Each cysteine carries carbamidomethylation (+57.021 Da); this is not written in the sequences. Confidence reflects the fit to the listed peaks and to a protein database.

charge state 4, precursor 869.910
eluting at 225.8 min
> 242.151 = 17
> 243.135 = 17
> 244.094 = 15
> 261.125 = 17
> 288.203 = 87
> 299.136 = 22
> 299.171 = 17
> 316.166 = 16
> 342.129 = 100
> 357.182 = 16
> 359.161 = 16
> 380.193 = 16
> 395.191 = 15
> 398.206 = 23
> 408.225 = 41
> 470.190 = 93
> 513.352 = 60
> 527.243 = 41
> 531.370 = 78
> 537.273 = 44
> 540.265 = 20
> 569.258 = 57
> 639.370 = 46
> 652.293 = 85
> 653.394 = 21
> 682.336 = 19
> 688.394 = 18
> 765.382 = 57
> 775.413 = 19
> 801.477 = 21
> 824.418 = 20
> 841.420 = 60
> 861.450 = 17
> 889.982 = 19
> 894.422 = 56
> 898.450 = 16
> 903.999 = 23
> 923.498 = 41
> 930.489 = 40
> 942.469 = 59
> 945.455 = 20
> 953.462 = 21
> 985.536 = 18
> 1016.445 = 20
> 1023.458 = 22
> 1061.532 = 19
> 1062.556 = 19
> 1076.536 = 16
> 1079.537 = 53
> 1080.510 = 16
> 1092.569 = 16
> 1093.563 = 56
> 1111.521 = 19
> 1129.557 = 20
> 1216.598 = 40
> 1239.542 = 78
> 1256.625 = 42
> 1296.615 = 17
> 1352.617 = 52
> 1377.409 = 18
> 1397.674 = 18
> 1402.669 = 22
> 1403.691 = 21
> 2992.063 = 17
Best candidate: SAGTVELDDQIQANLPDEQVLSEEEIDENFK with an M+1 precursor 65%; else SAGTVELDDQIQAN[Deamidated]LPDEQVLSEEEIDENFK 15%; else SAGTVELDDQIQANLPDEQ[Deamidated]VLSEEEIDENFK 5%; else SAGTVELDDQIQ[Deamidated]ANLPDEQVLSEEEIDENFK 5%
Species: Homo sapiens
Labelled peaks (best match):
* 408.225 = y3
* 537.273 = y4
* 652.293 = y5
* 765.382 = y6
* 894.422 = y7
* 1023.458 = y8
* 1239.542 = y10
* 1352.617 = y11
* 1016.445 = b10
* 1129.557 = b11
* 299.136 = b4-H2O
* 398.206 = b5-H2O
* 527.243 = b6-H2O
* 1111.521 = b11-H2O
* 299.171 = internal ANL
* 342.129 = internal PDE
* 470.190 = internal PDEQ
* 569.258 = internal PDEQV

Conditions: The sample is from Homo sapiens. Recorded for this sample: material: eutopic endometrial stromal cells; method: SILAC spike-in standard, Q Exactive LC-MS/MS. Enzyme used for proteolysis: trypsin. The technique used to fragment the peptides was HCD.